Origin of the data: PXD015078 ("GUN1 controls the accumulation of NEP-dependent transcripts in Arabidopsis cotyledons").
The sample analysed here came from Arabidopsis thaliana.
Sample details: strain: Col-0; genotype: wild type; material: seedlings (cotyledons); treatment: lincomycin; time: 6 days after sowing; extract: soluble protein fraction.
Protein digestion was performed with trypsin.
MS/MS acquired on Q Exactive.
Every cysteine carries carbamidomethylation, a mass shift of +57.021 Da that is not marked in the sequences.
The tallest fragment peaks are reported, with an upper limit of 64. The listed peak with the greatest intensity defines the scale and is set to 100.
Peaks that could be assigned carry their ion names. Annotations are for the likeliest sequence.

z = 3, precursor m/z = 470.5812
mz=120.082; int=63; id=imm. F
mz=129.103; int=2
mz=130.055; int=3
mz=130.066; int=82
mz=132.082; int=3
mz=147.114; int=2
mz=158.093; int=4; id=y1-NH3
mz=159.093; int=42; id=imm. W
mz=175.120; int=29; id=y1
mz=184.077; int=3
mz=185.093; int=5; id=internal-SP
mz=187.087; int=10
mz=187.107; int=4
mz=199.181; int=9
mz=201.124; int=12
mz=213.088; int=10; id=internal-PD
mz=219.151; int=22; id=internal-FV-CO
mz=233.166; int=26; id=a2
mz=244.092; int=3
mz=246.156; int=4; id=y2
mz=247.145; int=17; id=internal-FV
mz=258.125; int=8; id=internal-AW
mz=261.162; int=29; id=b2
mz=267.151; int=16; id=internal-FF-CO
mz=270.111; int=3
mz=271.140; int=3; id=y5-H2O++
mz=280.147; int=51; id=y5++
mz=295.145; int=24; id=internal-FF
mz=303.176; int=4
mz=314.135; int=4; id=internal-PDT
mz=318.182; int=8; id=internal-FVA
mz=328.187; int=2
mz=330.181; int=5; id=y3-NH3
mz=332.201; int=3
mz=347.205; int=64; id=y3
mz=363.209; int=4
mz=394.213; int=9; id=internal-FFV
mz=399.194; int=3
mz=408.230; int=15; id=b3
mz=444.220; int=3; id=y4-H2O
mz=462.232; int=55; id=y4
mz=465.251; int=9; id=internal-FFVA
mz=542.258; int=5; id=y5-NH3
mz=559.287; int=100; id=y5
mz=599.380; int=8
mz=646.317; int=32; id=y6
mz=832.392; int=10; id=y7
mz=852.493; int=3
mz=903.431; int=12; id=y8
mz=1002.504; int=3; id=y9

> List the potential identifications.
IFFVAWSPDTAR - very strong, 99%

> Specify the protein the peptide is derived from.
Actin-depolymerizing factor 3 (ADF3, Q9ZSK4), residues 85 to 96 (shared; other genes: 1).

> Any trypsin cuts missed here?
None.